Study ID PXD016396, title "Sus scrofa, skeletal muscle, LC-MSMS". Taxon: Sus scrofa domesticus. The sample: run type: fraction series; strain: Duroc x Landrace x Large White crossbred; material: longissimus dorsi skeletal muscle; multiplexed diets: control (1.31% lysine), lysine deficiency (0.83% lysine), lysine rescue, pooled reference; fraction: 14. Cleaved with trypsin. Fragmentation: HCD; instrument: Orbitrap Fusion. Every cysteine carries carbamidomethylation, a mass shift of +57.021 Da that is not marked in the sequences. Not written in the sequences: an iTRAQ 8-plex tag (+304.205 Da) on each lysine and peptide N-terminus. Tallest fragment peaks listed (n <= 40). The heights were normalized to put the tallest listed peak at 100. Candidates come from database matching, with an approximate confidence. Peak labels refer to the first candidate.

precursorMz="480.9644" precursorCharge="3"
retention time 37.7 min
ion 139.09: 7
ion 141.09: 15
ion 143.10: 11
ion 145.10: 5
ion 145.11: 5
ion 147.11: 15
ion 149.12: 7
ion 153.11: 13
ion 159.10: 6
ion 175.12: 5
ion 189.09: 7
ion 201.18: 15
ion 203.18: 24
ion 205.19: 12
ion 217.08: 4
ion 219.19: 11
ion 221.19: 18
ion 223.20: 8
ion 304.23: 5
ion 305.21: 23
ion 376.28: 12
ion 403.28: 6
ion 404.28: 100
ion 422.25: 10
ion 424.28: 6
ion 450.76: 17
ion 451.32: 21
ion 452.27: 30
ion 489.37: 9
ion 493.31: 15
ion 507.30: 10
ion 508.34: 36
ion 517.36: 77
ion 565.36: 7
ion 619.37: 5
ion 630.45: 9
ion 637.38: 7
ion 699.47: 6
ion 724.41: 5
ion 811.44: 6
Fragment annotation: 404.28: b(1)+, 517.36: b(2)+, 508.34: y(2)+, 451.32: y(1)+, 376.28: a(1)+, 630.45: b(3)+, 489.37: a(2)+, 637.38: y(3)+, 189.09: internal SE-CO, 811.44: y(5)+, 699.47: b(4)-H2O+, 724.41: y(4)+, 619.37: y(3)-H2O+, 217.08: internal SE
Best candidate: VLISSEGK
Assignment confidence: 0.99
Also possible: n/a
Chemical formula: C50[13C]14H113N15[15N]2O19; Calculated mass: 1439.8809 Da; Error: -6.6 ppm; Backbone bonds with an ion: 7 of 7; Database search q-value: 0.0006; Residues whose order the peaks leave open: none